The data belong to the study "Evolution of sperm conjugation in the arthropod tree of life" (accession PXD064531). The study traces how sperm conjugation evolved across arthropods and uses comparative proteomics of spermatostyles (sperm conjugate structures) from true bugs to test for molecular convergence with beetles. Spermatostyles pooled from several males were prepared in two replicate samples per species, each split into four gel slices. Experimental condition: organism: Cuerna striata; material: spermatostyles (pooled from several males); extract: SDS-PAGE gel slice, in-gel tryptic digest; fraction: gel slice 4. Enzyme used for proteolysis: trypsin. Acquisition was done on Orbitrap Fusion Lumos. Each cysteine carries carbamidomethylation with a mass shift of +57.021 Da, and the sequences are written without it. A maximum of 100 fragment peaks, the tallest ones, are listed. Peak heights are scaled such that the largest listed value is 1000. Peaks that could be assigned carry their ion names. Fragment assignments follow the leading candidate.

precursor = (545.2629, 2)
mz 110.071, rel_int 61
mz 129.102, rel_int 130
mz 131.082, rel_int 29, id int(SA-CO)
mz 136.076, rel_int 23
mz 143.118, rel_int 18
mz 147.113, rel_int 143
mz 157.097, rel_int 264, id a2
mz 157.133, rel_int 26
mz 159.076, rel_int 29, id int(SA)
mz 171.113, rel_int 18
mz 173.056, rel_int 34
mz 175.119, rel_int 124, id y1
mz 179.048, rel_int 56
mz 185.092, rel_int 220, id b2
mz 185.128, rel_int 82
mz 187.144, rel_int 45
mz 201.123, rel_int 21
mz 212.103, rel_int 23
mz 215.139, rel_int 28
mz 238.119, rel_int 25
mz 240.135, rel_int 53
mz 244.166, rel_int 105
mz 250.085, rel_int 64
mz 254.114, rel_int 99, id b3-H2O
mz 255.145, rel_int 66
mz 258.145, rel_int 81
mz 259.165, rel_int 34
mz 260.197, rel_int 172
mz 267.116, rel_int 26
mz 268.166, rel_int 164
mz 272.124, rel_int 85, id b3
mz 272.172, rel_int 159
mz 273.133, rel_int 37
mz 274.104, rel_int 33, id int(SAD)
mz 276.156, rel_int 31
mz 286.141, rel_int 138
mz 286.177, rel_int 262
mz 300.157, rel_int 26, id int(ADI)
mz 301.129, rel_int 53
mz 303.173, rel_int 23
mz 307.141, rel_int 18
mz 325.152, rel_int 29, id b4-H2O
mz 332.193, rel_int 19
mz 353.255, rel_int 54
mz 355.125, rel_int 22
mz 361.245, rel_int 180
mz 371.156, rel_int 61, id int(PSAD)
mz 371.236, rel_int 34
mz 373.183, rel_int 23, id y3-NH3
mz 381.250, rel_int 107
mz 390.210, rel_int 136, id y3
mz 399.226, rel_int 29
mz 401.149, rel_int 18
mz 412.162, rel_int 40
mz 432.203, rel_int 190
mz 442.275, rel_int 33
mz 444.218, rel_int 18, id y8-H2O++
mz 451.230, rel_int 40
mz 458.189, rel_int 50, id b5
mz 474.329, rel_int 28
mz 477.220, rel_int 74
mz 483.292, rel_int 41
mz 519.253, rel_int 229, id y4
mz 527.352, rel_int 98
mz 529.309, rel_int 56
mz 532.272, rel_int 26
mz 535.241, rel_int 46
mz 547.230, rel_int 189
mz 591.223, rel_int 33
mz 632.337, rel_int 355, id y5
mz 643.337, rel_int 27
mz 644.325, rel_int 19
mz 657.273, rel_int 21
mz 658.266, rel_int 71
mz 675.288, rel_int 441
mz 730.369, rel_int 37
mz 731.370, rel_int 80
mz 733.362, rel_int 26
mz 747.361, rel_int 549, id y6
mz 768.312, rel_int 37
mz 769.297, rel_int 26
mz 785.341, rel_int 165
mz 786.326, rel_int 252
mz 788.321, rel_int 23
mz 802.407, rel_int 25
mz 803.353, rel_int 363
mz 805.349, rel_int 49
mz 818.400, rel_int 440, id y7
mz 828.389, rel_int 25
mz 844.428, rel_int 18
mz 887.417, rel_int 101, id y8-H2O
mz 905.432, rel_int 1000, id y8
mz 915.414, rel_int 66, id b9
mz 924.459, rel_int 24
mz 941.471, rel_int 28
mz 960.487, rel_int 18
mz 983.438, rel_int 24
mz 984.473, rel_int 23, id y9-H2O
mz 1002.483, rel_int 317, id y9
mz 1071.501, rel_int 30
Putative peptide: SPSADIESQR
Posterior probability: 0.99
Formula: C43H72N14O19
Theoretical neutral mass: 1088.5098 Da
Error: +1.3 ppm
Intensity explained: 44%
Cleavages seen: 8 of 9
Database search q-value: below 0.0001
Protein: Proteasome inhibitor PI31 subunit (g.22732, A0A1B6H0N6)
Position in protein: 174-183
Neutral mass: 1088.511 Da
Residues whose order the peaks leave open: S8-Q9
Likely interfering peptide: GDIAAQAEANK, charge 2, m/z 544.27; its peaks: y1 147.113, b2 173.056, b3 286.141, y3 332.193, y5 532.272, y7 731.370, y8 802.407